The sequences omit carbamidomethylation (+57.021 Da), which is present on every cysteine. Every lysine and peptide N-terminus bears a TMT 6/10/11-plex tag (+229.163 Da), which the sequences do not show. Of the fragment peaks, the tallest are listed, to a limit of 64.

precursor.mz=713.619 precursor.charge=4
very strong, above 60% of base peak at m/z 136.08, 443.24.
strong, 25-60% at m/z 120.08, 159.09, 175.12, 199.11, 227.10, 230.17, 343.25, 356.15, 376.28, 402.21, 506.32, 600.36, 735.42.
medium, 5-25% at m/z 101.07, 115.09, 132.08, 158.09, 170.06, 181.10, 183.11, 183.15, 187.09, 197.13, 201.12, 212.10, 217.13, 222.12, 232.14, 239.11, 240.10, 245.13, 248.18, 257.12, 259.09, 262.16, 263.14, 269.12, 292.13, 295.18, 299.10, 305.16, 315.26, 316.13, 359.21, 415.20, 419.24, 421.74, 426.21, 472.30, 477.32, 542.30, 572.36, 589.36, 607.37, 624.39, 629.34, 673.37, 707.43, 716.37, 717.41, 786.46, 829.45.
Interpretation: LYTQPEEVWEVYQQLSSVPNGR
How sure: 99%
PTMs: only the fixed ones; Calculated mass: 2850.4391 Da; Observed mass: 2850.447 Da; Order not fixed by the main ion series: P5-Q14, P19-N20
Labelled peaks: 101.07 immonium Q; 136.08 immonium Y; 158.09 y1-NH3; 159.09 immonium W; 175.12 y1; 183.11 LS-H2O internal; 197.13 VP internal; 199.11 PE-CO internal; 201.12 LS internal; 212.10 PN internal; 222.12 y4^2+; 227.10 PE internal; 230.17 cleaved tag; 232.14 y2; 257.12 QQ internal; 259.09 EE internal; 263.14 VY internal; 269.12 PNG internal; 292.13 YQ internal; 315.26 a1; 316.13 WE internal; 343.25 b1; 356.15 PEE internal; 415.20 EVW internal; 426.21 y4-NH3; 443.24 y4; 506.32 b2; 542.30 y5; 589.36 b3-H2O; 607.37 b3; 629.34 y6; 707.43 a4; 716.37 y7; 717.41 b4-H2O; 735.42 b4; 829.45 y8

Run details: Taxon: Emiliania huxleyi. Protease for the digest: trypsin. Acquisition details: instrument Q Exactive HF, fragmentation HCD.